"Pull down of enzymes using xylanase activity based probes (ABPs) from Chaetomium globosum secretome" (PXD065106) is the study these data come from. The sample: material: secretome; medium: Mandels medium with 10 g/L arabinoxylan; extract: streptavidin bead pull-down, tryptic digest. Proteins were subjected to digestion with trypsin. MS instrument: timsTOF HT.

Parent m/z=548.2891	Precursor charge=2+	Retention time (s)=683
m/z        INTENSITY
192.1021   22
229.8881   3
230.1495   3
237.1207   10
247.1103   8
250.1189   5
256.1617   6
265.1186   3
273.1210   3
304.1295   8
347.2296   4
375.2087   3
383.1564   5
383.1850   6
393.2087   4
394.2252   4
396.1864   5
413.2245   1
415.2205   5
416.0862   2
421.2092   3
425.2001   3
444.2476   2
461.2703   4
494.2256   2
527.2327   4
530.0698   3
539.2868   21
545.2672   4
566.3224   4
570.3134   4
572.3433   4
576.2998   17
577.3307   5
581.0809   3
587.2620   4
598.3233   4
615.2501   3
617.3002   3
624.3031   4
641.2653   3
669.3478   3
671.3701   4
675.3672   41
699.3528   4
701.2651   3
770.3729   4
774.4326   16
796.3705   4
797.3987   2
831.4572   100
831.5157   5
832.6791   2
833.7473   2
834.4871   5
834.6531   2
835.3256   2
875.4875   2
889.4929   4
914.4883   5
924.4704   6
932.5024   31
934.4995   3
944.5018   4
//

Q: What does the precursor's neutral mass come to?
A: Neutral mass: 1094.564 Da; formula: (m/z − 1.00728) × 2.

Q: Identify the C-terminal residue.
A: Lysine, symbol K.

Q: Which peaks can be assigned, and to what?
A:
| m/z | ion |
|---|---|
| 237.1207 | a2 |
| 247.1103 | b2-H2O |
| 265.1186 | b2 |
| 304.1295 | b3-H2O |
| 347.2296 | y3 |
| 421.2092 | b4 |
| 444.2476 | y4-NH3 |
| 461.2703 | y4 |
| 539.2868 | prec-H2O++ |
| 576.2998 | y5 |
| 617.3002 | b6-H2O |
| 675.3672 | y6 |
| 774.4326 | y7 |
| 831.4572 | y8 |
| 914.4883 | y9-H2O |
| 932.5024 | y9 |

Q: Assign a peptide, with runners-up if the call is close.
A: YTGVVDNLSK (near certain, 99%)

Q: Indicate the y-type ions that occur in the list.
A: y3, y4, y5, y6, y7, y8 and y9.